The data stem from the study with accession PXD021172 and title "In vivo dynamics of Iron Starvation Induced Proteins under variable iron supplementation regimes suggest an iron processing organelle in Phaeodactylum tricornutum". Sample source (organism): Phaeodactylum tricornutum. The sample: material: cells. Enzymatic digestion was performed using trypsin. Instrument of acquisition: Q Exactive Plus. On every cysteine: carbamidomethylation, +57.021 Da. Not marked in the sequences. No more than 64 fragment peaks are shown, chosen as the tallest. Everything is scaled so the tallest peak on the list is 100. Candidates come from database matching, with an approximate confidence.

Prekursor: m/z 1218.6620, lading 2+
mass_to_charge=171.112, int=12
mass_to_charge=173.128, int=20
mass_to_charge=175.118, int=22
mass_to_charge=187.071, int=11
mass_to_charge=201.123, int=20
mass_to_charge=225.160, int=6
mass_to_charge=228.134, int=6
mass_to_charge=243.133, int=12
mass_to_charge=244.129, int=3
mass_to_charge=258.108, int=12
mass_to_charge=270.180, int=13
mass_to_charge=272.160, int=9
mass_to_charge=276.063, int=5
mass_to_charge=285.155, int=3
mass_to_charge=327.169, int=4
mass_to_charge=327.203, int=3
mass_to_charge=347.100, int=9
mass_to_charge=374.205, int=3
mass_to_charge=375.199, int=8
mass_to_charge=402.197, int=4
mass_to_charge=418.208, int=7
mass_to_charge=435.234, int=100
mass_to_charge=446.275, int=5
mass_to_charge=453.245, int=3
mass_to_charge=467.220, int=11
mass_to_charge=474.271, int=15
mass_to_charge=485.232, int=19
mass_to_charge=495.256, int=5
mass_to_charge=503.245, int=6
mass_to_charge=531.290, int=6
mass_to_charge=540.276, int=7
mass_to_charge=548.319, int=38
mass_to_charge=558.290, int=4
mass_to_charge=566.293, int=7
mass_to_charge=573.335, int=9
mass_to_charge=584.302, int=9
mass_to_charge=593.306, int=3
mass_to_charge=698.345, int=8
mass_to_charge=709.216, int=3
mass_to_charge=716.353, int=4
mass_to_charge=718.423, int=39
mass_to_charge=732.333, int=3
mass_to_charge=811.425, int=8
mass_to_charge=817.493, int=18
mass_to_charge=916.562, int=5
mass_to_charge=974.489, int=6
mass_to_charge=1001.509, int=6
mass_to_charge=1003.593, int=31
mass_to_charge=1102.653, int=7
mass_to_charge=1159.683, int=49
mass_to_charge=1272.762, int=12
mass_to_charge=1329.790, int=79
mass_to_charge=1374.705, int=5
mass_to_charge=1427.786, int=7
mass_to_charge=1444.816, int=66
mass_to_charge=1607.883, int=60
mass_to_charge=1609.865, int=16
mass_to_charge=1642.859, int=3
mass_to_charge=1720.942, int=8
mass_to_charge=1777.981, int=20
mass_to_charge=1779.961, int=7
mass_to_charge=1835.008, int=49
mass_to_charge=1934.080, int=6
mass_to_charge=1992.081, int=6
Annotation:
ion	m/z
int VA	171.112
a2	173.128
y1	175.118
b2	201.123
int GGL	228.134
int SGV	244.129
int IGV	270.180
b3	272.160
int VGGL	327.203
int IPY	374.205
y3-NH3	418.208
y3	435.234
b6-H2O	485.232
b6	503.245
y4-NH3	531.290
y4	548.319
b7-H2O	584.302
b9-H2O	698.345
b9	716.353
y6	718.423
b10-H2O	811.425
y7	817.493
y8	916.562
b11-H2O	974.489
y9	1003.593
y10	1102.653
y11	1159.683
y12	1272.762
y13	1329.790
y14-NH3	1427.786
y14	1444.816
y15	1607.883
y17	1777.981
y18	1835.008
y19	1934.080
ID: TVASSGVGGLYN[+0.9840]GIGVSVVGIIPYR
P(correct): 0.99
Explained intensity: 79% | Measured neutral mass: 2435.309 Da | Stretches of unproven order: T1-V2, S4-G6, G20-I21, P23-Y24